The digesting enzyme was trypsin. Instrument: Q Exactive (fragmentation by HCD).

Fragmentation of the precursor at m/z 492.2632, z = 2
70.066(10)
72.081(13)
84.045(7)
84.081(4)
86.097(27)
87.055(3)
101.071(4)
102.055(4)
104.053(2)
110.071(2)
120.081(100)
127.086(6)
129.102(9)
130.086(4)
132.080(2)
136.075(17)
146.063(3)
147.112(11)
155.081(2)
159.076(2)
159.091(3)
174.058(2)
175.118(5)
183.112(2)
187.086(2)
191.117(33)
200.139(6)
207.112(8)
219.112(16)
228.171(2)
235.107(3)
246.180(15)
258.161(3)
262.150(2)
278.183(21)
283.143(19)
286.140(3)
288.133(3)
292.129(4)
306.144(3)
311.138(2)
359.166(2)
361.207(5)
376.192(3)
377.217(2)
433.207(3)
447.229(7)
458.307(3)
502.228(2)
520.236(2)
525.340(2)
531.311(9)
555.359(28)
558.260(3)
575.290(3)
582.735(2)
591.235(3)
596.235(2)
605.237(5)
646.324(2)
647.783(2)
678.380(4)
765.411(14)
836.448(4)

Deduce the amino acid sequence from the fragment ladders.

Precursor m/z = 492.2632, charge = 2+, neutral mass = 982.512 Da.

y fragments, read from the C-terminus, starting with one water and one proton (19.018):
y1 147.112: +128.094 = K
y2 246.180: +99.068 = V
y3 361.207: +115.027 = D
y5 531.311: +170.104 = maybe A + V, or G + L/I; order not shown
y6 678.380: +147.069 = F
y7 765.411: +87.031 = S
y8 836.448: +71.037 = A
Delta (MH+ - last y): 147.07 = F

The b ladder begins at 1.007 (a proton) and is read from the N-terminus:
b2 219.112: +218.105 = maybe A + F; order not shown
b3 306.144: +87.032 = S

Putting the steps together: FASF[gap 170.104]DVK. This is not a full sequence.

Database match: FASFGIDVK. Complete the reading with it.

170.104: GI, 170.106 by calculation
Peptide mass: 982.512 Da (calculated).

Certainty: 99%
Matched peaks: V immonium 72.081; K-17 immonium 84.081; L/I immonium 86.097; F immonium 120.081; y1-18 129.102; y1-17 130.086; y1 147.112; int. AS 159.076; a2 191.117; int. SF-28 207.112; b2 219.112; y2-18 228.171; int. SF 235.107; y2 246.180; int. GID 286.140; b3-18 288.133; int. SFG 292.129; b3 306.144; y3 361.207; int. FGID 433.207; y5 531.311; y6 678.380; y7 765.411; y8 836.448